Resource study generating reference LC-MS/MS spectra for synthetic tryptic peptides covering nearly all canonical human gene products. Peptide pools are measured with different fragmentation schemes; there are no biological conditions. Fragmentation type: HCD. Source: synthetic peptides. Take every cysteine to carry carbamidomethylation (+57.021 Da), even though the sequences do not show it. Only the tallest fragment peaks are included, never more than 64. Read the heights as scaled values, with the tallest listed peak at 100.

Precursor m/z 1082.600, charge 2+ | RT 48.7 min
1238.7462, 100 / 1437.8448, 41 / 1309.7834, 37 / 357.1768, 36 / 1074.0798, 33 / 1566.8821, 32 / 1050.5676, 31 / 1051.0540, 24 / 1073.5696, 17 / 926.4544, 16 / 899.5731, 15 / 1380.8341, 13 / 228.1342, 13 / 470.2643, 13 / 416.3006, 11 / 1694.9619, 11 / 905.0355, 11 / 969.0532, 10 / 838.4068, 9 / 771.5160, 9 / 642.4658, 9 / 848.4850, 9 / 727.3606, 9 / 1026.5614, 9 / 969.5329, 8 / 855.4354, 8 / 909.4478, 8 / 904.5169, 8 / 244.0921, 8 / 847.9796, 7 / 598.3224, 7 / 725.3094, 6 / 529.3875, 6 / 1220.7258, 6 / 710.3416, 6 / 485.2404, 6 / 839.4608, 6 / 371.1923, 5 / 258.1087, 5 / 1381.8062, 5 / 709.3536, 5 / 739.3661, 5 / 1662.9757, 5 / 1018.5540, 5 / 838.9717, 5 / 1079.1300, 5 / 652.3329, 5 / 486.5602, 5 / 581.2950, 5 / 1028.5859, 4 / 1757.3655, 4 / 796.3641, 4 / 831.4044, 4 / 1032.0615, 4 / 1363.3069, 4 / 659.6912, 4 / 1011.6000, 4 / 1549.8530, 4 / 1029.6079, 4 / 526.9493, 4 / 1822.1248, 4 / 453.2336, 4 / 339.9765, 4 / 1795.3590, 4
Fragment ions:
416.3006	y3
529.3875	y4
642.4658	y5
771.5160	y6
899.5731	y7
1238.7462	y10
1309.7834	y11
1380.8341	y12
1437.8448	y13
1566.8821	y14
1694.9619	y15
847.9796	y15++
904.5169	y16++
969.0532	y17++
228.1342	b2
357.1768	b3
470.2643	b4
598.3224	b5
727.3606	b6
855.4354	b8
926.4544	b9
1011.6000	y8-NH3
1220.7258	y10-H2O
1549.8530	y14-NH3
838.9717	y15-H2O++
839.4608	y15-NH3++
453.2336	b4-NH3
581.2950	b5-NH3
709.3536	b6-H2O
710.3416	b6-NH3
838.4068	b8-NH3
909.4478	b9-NH3
1074.0798	precursor-NH3++
244.0921	int NE
258.1087	int QE
371.1923	int ELQ
485.2404	int NELQ
848.4850	y15++ M+1
ID: LNELQEGAAPLEQEIIRLK [very high, 99%]
Mods: none
Elemental formula: C95H162N26O31
Matched intensity: 74%
Bonds covered: 13 of 18